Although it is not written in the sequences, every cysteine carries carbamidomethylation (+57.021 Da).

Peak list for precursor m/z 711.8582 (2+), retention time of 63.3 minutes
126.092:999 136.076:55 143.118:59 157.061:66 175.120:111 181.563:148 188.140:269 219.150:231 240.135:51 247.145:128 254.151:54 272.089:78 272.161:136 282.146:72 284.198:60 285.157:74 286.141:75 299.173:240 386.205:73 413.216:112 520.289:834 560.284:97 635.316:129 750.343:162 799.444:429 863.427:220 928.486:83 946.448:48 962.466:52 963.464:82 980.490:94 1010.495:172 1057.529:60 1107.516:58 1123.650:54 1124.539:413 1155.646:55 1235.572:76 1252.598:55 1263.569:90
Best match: K[Acetyl]QNFLDDPFTR
Assignment confidence: 0.99
Mods: acetylation on K1
Precursor mass error: +5.6 ppm
Intensity explained: 60%
Bond coverage: 8 of 10
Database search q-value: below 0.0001
Protein's organism: Saccharomyces cerevisiae
Peak assignments:
  175.120 y1
  520.289 y4
  635.316 y5
  750.343 y6
  863.427 y7
  1010.495 y8
  1124.539 y9
  1252.598 y10
  299.173 b2
  413.216 b3
  560.284 b4
  1107.516 y9-NH3
  1235.572 y10-NH3
  282.146 b2-NH3
  143.118 a1
  126.092 Imm-K(ac)-NH3

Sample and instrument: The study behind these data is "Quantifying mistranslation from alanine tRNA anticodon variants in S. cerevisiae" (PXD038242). Sample source (organism): Saccharomyces cerevisiae. Experimental condition: material: cells; medium: medium lacking leucine and uracil. The peptides come from proteins digested with trypsin. MS instrument: Orbitrap Eclipse | fragmentation: HCD.